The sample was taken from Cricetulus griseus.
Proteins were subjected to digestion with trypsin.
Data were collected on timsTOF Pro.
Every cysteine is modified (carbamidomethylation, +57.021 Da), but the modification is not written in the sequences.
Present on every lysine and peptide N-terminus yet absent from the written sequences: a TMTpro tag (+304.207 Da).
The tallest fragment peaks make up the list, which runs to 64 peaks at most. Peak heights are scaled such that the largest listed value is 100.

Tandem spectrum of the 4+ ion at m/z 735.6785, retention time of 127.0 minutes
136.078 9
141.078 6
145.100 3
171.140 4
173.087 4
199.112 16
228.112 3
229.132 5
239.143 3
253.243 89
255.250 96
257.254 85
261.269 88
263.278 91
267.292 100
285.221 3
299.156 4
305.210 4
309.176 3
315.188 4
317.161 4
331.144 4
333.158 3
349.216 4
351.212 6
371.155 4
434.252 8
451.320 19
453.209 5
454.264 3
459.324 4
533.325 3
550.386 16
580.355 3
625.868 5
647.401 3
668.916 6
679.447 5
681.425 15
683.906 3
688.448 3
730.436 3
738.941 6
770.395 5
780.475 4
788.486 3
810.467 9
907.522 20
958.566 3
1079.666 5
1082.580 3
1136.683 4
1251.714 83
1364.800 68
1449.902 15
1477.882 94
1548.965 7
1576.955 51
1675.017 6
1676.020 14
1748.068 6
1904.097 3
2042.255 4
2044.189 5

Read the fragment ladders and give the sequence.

Precursor at m/z 735.6785 and 4+, hence neutral mass 2938.685 Da.

y ladder as read from the C-terminus, with water plus a proton (19.018) as the base:
y1 451.320: +432.302 = K(+304.21)
y2 550.386: +99.066 = V
y3 681.425: +131.039 = M
y4 810.467: +129.042 = E
y5 907.522: +97.055 = P
Subtracting the last y ion from MH+: 2032.17 = an unresolved gap

With a proton (1.007) as the starting point, the b ladder from the N-terminus reads:
b1 434.252: +433.245 = E with the terminal +304.21
b2 533.325: +99.073 = V
b4 1079.666: +546.341 = tentatively K(+304.21) + N, order unknown
b5 1136.683: +57.017 = G
b6 1251.714: +115.031 = D
b7 1364.800: +113.086 = L/I
b8 1477.882: +113.082 = L/I
b9 1576.955: +99.073 = V
b10 1676.020: +99.065 = V

Across the two ladders, b 1676.020 to the complement of y 907.522: 357.16 = an unresolved gap

From these steps alone: EV(546.341 Da)GDLLVV(357.16 Da)PEMVK. Leu and Ile weigh the same, so both are written L.

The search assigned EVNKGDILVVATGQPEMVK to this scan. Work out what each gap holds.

The gap of 546.341 is NK(+304.21), calculated 546.345.
The gap of 357.16 is ATGQ, calculated 357.165.
Peptide mass: 2938.698 Da (calculated).

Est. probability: 99%
Identified fragments: y1+ (451.320), y2+ (550.386), y3+ (681.425), y4+ (810.467), y5+ (907.522), y5++ (454.264), b1+ (434.252), b2+ (533.325), b4+ (1079.666), b5+ (1136.683), b6+ (1251.714), b7+ (1364.800), b8+ (1477.882), b9+ (1576.955), b10+ (1676.020), b8-H2O++ (730.436)